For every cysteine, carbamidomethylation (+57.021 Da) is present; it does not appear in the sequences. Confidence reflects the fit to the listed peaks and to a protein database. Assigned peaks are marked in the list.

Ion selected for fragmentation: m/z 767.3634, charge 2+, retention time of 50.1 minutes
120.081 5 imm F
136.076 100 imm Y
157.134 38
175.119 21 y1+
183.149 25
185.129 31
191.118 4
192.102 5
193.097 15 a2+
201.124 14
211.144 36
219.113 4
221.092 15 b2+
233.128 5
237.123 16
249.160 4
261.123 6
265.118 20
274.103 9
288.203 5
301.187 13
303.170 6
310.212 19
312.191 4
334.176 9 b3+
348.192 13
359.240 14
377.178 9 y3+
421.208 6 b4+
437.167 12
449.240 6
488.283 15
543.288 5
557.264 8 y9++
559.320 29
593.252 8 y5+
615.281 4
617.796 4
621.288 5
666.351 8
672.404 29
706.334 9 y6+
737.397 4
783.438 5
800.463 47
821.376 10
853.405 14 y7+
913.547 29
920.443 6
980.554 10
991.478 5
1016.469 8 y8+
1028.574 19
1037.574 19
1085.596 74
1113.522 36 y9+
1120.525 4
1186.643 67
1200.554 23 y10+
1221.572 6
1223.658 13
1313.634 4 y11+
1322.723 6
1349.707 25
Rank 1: GYISPYFITDSDR
Confidence: 99%
Mods: none | Calculated monoisotopic mass: 1532.7147 Da | Error: -1.6 ppm | Share of listed intensity explained: 28% | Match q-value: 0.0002 | Protein: Chaperonin GroEL 2 (groEL2, P22034) | Precursor neutral mass: 1532.712 Da | Order not fixed by the main ion series: G1-Y2, T9-D10, S11-D12
Looks chimeric with: ALYTGDIQLAEAIR, 2+, precursor 767.42. Ions: b2+ 185.129, y2+ 288.203, b3+ 348.192, y3+ 359.240, b4+ 449.240, y4+ 488.283, y5+ 559.320, b6+ 621.288, y6+ 672.404, y7+ 800.463, y8+ 913.547, y9+ 1028.574, y10+ 1085.596, y11+ 1186.643, y12+ 1349.707

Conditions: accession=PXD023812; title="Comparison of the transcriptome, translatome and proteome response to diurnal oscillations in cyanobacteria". The sample comes from Synechocystis sp. PCC 6803 substr. GT-I. Sample conditions: strain: PCC 6803 substrain GT-I; material: cells; medium: BG-11; setting: turbidostat photobioreactor, artificial day-night light regime, 7% CO2. The protease here was trypsin. Spectra were recorded on Q Exactive HF using HCD fragmentation.